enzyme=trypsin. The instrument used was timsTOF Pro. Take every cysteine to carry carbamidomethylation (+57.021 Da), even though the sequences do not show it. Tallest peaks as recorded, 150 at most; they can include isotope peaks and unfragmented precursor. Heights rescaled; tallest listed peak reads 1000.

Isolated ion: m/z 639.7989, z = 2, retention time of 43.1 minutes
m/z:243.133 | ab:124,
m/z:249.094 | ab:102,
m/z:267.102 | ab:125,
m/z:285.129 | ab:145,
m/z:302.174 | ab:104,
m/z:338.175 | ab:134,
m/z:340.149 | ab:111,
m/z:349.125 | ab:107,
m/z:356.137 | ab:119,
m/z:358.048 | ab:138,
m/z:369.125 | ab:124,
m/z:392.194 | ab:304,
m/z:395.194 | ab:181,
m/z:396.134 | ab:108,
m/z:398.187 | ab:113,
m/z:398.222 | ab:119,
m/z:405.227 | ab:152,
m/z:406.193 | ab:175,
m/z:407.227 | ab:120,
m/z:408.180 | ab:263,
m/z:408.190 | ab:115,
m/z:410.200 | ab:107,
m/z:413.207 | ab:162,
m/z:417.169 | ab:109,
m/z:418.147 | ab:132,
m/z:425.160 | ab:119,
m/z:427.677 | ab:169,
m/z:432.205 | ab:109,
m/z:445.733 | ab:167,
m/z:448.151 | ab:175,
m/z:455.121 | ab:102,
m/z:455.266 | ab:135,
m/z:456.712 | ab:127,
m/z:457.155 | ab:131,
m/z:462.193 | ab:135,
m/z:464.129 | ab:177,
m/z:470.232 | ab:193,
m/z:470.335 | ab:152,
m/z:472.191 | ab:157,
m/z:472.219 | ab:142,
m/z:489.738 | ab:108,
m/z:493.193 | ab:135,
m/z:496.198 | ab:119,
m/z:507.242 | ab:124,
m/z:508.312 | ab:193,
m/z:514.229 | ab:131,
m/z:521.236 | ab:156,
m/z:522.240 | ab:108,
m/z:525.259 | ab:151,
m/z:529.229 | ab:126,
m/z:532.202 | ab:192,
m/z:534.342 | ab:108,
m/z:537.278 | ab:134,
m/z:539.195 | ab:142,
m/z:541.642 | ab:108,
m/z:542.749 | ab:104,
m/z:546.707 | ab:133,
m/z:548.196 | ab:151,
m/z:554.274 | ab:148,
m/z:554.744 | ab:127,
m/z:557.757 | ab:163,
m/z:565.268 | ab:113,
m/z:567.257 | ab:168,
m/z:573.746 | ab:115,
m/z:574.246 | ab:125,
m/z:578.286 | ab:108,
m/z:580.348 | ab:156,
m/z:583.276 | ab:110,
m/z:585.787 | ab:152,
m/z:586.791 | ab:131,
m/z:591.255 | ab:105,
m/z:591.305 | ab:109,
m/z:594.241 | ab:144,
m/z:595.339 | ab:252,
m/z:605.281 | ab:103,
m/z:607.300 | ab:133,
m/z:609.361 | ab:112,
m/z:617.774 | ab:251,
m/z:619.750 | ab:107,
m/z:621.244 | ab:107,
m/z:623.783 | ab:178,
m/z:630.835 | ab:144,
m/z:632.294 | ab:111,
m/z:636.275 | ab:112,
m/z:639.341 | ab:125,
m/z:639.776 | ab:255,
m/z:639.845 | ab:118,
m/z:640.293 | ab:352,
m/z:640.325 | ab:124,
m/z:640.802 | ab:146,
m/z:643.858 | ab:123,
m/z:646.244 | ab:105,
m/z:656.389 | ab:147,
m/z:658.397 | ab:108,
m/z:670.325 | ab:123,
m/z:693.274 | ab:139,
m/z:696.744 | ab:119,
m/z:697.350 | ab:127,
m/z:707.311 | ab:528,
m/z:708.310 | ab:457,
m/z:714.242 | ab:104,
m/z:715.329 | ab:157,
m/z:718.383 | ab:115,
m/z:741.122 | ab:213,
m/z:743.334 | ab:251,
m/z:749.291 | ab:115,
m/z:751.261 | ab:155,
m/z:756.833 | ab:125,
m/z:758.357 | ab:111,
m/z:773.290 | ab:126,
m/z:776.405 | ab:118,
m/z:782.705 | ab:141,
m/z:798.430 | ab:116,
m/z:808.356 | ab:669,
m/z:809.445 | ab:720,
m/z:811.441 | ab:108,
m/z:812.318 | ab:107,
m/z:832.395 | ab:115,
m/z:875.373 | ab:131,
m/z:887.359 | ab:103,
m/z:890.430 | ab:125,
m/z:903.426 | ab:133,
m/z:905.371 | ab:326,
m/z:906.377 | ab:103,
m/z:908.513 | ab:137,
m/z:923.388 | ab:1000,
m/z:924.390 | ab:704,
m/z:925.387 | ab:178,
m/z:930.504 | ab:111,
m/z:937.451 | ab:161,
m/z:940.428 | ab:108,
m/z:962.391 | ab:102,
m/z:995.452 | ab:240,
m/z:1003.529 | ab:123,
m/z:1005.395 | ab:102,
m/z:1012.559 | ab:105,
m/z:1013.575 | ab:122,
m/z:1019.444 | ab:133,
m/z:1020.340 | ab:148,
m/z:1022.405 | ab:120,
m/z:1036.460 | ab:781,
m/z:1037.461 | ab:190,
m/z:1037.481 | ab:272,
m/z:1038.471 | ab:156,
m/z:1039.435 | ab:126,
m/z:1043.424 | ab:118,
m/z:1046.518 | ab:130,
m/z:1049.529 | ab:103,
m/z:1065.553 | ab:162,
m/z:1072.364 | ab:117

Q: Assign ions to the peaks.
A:
ion	m/z
y7	923.388
y8	1036.460
y7 isotope	924.390
y6	808.356
y5	707.311
y5 isotope	708.310
y7-H2O	905.371
y3	392.194
int. DTWE	532.202
y8 isotope	1037.461
y7 2nd isotope	925.387
y4	521.236
y8 2nd isotope	1038.471
b5-H2O	554.274
y7++	462.193
y8-NH3	1019.444
b2	243.133
b6	758.357
y4 isotope	522.240
y7-H2O isotope	906.377

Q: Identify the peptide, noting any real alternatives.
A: EILDTWENMK
Conf.: high

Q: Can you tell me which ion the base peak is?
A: m/z 923.388 is due to y7, that is, the last 7 residues (DTWENMK), charge 1+.

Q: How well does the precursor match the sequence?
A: From the calculated m/z, 639.8054, an error of -10.1 ppm follows.